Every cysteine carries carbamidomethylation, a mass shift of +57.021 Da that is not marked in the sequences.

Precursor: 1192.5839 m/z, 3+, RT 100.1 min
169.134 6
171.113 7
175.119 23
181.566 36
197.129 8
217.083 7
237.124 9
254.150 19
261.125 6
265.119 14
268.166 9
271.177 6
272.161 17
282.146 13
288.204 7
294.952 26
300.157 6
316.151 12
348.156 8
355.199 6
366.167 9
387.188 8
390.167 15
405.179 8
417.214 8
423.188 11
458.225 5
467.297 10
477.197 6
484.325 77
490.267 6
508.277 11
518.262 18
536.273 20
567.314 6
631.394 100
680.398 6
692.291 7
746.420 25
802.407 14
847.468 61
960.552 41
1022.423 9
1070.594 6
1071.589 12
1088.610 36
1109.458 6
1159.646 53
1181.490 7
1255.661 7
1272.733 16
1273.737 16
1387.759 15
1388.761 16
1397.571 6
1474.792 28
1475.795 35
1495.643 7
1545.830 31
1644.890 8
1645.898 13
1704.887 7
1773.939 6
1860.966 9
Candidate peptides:
1. GITYTPYESSGACK[+42.0106]SASEVASDLAQLTDFPVIR: high
PTMs: acetylation on K14
Chemical formula: C156H243N39O55S
Calculated mass: 3574.7137 Da
Precursor mass error: +4.5 ppm
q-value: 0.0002
Source protein: Probable family 17 glucosidase SCW4 (SCW4, P53334)
Order not shown by the fragments: G1-I2, Y4-T5, P6-A16, P30-V31
Identified fragments: 169.134 PV-CO internal | 171.113 b2 | 175.119 y1 | 197.129 PV internal | 217.083 ES internal | 237.124 TY-CO internal | 254.150 b3-H2O | 261.125 PY internal | 265.119 TY internal | 271.177 y2-NH3 | 272.161 b3 | 282.146 EVA-H2O internal | 288.204 y2 | 300.157 EVA internal | 316.151 SEV internal | 348.156 TYT-H2O internal | 366.167 TYT internal | 387.188 ASEV internal | 390.167 PYE internal | 417.214 b4-H2O | 458.225 QLTD internal | 467.297 y4-NH3 | 477.197 PYES internal | 484.325 y4 | 508.277 a5 | 518.262 b5-H2O | 536.273 b5 | 631.394 y5 | 746.420 y6 | 847.468 y7 | 960.552 y8 | 1070.594 y9-H2O | 1071.589 y9-NH3 | 1088.610 y9 | 1159.646 y10 | 1272.733 y11 | 1273.737 y11 iso1 | 1387.759 y12 | 1388.761 y12 iso1 | 1474.792 y13 | 1475.795 y13 iso1 | 1545.830 y14 | 1644.890 y15 | 1645.898 y15 iso1 | 1773.939 y16 | 1860.966 y17

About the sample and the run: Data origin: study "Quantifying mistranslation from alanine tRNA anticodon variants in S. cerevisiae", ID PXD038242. Source organism: Saccharomyces cerevisiae. Bead-beating lysis, reduction/alkylation, LysC digestion (or Sulfo-NHS acetylation plus trypsin for Lys variants), C18 stage-tip desalting; C18 nanoLC 95-min gradient, Orbitrap Eclipse data-dependent HCD MS/MS. Recorded for this sample: material: cells; medium: medium lacking leucine and uracil. Peptides were generated by digestion with trypsin. MS instrument: Orbitrap Eclipse | fragmentation: HCD.